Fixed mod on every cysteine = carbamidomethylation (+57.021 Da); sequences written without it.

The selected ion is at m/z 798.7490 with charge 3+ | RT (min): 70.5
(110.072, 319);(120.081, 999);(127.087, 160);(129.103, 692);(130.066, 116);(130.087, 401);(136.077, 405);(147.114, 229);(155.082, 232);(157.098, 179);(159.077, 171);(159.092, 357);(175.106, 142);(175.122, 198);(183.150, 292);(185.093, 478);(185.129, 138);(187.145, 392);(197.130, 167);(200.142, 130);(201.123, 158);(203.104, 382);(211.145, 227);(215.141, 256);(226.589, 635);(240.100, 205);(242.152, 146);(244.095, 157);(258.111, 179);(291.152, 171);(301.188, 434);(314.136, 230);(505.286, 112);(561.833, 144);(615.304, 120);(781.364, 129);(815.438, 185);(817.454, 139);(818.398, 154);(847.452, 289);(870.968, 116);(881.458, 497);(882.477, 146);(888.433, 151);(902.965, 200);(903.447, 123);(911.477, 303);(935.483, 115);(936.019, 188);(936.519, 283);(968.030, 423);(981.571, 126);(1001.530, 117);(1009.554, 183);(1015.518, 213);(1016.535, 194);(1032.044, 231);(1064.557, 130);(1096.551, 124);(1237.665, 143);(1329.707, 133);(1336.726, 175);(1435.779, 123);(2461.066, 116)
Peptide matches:
1. TTEQLQEEVVDLKGELFM[Oxidation]LR | very strong
PTMs: oxidation on M18
Molecular formula: C104H172N26O36S
Theoretical neutral mass: 2393.2148 Da
Bond coverage: 11 of 19
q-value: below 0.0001
Order not shown by the fragments: D11-L12, G14-L19
Fragment annotation: y1 +R 175.122, y7 881.458, y8 +K 1009.554, y8^2 505.286, y10 +DL 1237.665, y11 +V 1336.726, y12 +V 1435.779, y14^2 +EE 847.452, y15^2 +Q 911.477, y16^2 +L 968.030, y17^2 +Q 1032.044, y18^2 +E 1096.551, b2 +TT 203.104, y7-CH4SO 817.454, y15-NH3^2 902.965, y16-CH4SO^2 936.019, b2-H2O 185.093, b3-H2O 314.136, a2 175.106, F immonium 120.081, y16-CH4SO^2 13C 936.519

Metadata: Derived from Arabidopsis thaliana. Protease used: trypsin. Instrument used: Orbitrap Exploris 240. Fragmentation used: HCD.